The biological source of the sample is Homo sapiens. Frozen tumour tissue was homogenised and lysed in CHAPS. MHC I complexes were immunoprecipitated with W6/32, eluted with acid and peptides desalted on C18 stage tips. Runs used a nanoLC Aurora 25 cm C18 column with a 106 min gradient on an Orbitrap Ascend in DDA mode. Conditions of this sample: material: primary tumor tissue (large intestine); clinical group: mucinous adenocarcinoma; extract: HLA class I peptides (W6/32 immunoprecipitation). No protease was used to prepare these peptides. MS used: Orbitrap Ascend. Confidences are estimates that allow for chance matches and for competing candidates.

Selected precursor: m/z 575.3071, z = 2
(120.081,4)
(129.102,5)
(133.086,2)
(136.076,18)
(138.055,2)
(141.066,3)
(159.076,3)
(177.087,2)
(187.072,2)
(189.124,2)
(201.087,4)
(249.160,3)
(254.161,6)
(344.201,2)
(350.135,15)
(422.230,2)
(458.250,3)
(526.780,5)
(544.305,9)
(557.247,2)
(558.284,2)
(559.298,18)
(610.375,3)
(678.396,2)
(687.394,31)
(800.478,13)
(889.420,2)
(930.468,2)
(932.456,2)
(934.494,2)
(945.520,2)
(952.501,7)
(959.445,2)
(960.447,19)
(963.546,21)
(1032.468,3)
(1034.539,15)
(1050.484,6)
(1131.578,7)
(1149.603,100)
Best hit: GEYIKTWRP
Estimated probability: 99%
Chemical formula: C54H80N14O14 | Error: +1.6 ppm | Cleavages seen: 6 of 8 | Order not shown by the fragments: G1-E2, W7-R8
Peak assignments:
* 458.250 = y3
* 559.298 = y4
* 687.394 = y5
* 344.201 = y5 2+
* 800.478 = y6
* 963.546 = y7
* 187.072 = b2
* 350.135 = b3
* 1034.539 = b8
* 254.161 = y2-H2O
* 159.076 = a2
* 1149.603 = p
* 136.076 = immonium Y